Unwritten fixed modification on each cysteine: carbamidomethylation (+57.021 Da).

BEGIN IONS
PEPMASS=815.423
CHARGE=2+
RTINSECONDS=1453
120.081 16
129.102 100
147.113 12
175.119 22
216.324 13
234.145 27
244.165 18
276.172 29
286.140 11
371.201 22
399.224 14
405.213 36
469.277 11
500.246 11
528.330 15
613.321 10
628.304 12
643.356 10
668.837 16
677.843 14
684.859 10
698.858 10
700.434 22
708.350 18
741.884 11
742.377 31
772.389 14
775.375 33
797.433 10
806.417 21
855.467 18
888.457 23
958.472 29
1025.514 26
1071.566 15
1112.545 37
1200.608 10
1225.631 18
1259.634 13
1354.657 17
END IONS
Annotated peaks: {"147.11": "y1 +K", "234.15": "y2 +S", "371.20": "y3 +H", "500.25": "y4 +E", "628.30": "y5 +Q", "775.38": "y6 +F", "888.46": "y7 +L", "1025.51": "y8 +H", "1112.55": "y9 +S", "1225.63": "y10 +L", "613.32": "y10^2+", "1354.66": "y11 +E", "677.84": "y11^2+", "741.88": "y12^2+ +K", "276.17": "b2 +FK", "405.21": "b3 +E", "742.38": "b6 +LSH", "855.47": "b7 +L", "1259.63": "b10 +FQE", "698.86": "b11^2+ +H", "129.10": "y1-18", "668.84": "y11-18^2+", "806.42": "precursor-18^2+", "120.08": "Imm-F"}
Potential peptides:
1. FKELSHLFQEHSK: confident
Modified residues: none
Formula: C75H112N20O21
Monoisotopic mass: 1628.8311 Da
Matched intensity: 70%
Cleavages seen: 12 of 12
Protein's organism: Echinococcus multilocularis
Measured neutral mass: 1628.831 Da

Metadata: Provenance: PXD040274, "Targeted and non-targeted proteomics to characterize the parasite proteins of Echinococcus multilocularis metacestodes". Sample from Echinococcus multilocularis. Cleaved with trypsin. Fragmentation mode: HCD.